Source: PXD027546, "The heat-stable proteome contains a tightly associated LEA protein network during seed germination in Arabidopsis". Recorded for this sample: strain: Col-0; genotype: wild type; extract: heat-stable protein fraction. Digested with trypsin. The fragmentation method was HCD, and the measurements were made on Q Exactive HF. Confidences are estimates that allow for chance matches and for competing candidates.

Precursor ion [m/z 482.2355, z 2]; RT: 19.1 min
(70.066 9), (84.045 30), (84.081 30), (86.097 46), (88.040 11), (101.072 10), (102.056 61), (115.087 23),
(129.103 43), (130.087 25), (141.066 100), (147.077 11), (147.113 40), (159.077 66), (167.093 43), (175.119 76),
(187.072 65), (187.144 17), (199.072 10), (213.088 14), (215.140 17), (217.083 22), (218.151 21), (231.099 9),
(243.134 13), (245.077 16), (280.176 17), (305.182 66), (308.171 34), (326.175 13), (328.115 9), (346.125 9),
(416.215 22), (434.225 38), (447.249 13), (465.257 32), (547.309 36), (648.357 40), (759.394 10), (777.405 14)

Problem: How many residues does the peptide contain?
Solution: Peptide length = 9 residues.

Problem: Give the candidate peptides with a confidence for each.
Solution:
1) ADETLESAK, probability 99%

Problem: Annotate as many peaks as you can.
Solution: 147.113 y1, 218.151 y2, 305.182 y3, 434.225 y4, 547.309 y5, 648.357 y6, 777.405 y7, 187.072 b2, 129.103 y1-18, 130.087 y1-17, 416.215 y4-18, 759.394 y7-18, 159.077 a2, 187.144 internal TL-28, 199.072 internal ES-18, 213.088 internal ET-18, 215.140 internal TL, 217.083 internal ES, 231.099 internal ET, 243.134 internal LE, 245.077 internal DE, 328.115 internal DET-18, 346.125 internal DET, 84.045 E-18 immonium, 84.081 K-17 immonium, 86.097 L/I immonium, 88.040 D immonium, 102.056 E immonium